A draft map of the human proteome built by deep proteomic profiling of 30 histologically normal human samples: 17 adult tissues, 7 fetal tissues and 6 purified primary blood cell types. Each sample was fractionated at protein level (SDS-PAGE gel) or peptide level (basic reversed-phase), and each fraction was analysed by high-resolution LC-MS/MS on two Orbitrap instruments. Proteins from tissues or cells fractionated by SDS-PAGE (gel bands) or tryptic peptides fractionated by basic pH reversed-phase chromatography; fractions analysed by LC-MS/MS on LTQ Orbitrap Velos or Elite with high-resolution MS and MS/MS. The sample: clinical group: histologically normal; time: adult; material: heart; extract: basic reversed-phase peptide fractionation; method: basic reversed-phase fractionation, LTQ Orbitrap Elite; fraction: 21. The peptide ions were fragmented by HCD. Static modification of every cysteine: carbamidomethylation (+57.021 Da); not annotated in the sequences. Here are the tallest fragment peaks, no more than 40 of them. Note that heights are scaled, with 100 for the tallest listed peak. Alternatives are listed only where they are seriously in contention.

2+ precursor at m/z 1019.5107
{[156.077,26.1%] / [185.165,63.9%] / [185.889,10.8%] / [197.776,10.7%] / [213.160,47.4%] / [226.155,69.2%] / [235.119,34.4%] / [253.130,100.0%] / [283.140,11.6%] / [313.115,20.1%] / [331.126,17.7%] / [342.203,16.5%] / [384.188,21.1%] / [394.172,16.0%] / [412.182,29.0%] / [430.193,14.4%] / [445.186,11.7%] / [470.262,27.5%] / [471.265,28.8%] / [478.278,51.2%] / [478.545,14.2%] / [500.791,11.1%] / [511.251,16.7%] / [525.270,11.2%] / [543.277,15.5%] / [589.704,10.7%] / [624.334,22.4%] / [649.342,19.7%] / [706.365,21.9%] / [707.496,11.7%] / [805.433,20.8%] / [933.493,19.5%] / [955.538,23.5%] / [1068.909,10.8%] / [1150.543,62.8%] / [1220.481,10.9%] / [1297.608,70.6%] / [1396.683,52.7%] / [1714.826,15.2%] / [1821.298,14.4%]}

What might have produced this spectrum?
LVEGGSVVFGCQVGGNPKPH [99%]

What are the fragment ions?
156.08,y1
253.13,y2
478.28,y4
649.34,y6
706.37,y7
805.43,y8
933.49,y9
1150.54,y11
1297.61,y12
1396.68,y13
213.16,b2
342.20,b3
543.28,b6
235.12,y2-H2O
525.27,b6-H2O
624.33,b7-H2O
185.17,a2
226.16,int. PK
331.13,int. EGGS
445.19,int. GCQV

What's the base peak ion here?
The signal at m/z 253.130 is annotated y2: the last 2 residues (PH), charge 1+.

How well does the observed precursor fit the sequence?
Calculation gives m/z 1019.5124, hence an error of -1.6 ppm.